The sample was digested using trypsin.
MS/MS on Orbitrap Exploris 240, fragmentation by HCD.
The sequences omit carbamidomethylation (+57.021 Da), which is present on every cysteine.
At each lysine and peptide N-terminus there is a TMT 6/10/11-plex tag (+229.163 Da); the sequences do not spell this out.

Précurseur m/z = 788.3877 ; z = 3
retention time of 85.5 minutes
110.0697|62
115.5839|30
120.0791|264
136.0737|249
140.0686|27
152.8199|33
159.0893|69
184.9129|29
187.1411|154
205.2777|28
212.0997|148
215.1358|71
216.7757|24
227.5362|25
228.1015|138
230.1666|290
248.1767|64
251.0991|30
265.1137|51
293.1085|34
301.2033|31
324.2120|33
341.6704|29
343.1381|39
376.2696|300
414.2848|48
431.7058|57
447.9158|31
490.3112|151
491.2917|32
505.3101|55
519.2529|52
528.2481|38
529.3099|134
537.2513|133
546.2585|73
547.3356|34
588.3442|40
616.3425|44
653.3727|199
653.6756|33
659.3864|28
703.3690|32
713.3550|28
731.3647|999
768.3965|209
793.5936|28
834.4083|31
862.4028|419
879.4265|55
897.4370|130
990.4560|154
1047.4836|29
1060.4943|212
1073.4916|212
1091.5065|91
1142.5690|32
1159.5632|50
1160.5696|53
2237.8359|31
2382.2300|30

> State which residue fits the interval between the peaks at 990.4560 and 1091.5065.
The gap comes to 101.0505. The residue that fits is threonine (T), residue mass 101.0477.

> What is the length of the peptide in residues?
A total of 16 residues.

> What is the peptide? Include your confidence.
ALDSDMQTLVYEN(deam)YNK (0.99)

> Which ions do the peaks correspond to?
- 136.0737: imm Y
- 187.1411: int. TL-CO
- 215.1358: int. TL
- 230.1666: intact tag
- 265.1137: int. YE-CO
- 293.1085: int. YE
- 301.2033: b1
- 376.2696: y1
- 414.2848: b2
- 490.3112: y2
- 529.3099: b3
- 588.3442: a4
- 616.3425: b4
- 653.3727: y3
- 703.3690: a5
- 713.3550: b5-H2O
- 731.3647: b5
- 768.3965: y4
- 834.4083: a6
- 862.4028: b6
- 879.4265: y5-H2O
- 897.4370: y5
- 990.4560: b7
- 1060.4943: y6
- 1073.4916: b8-H2O
- 1091.5065: b8
- 1159.5632: y7
- 1160.5696: y7 13C